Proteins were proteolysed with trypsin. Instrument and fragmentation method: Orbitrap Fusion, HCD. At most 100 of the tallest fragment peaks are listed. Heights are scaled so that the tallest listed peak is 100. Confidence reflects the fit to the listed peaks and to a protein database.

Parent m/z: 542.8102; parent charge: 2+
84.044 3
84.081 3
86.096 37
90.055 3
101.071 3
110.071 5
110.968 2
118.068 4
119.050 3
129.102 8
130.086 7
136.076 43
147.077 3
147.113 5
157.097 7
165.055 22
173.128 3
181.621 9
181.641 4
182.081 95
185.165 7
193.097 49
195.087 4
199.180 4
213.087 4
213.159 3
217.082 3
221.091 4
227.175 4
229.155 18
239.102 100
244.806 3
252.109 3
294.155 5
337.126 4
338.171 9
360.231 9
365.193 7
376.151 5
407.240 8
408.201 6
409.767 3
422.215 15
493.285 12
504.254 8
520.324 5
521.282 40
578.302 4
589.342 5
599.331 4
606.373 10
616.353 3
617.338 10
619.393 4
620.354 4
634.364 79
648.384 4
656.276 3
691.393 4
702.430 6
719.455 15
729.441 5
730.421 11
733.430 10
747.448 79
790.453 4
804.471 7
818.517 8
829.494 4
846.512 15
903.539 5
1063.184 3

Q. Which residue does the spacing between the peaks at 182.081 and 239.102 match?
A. The residue mass of glycine (G) is 57.021, which matches the gap of 57.021.

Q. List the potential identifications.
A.
- LNHGVLLVGY: confident

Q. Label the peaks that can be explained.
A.
- 182.081: y1
- 239.102: y2
- 338.171: y3
- 365.193: b3
- 422.215: b4
- 521.282: b5
- 634.364: b6
- 747.448: b7
- 846.512: b8
- 903.539: b9
- 221.091: y2-18
- 504.254: b5-17
- 616.353: b6-18
- 617.338: b6-17
- 729.441: b7-18
- 730.421: b7-17
- 829.494: b8-17
- 493.285: a5
- 606.373: a6
- 719.455: a7
- 129.102: GV-28 internal
- 157.097: GV internal
- 185.165: VL-28 internal
- 195.087: HG internal
- 199.180: LL-28 internal
- 213.159: VL internal
- 227.175: LL internal
- 252.109: NH internal
- 294.155: HGV internal
- 407.240: HGVL internal
- 408.201: NHGV internal
- 86.096: immonium L/I
- 110.071: immonium H
- 136.076: immonium Y

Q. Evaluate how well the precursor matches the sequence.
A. The m/z should be 542.8111 in theory, so the error is -1.7 ppm.

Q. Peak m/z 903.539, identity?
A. At m/z 903.539: b9, corresponding to the first 9 residues (LNHGVLLVG), charge 1+.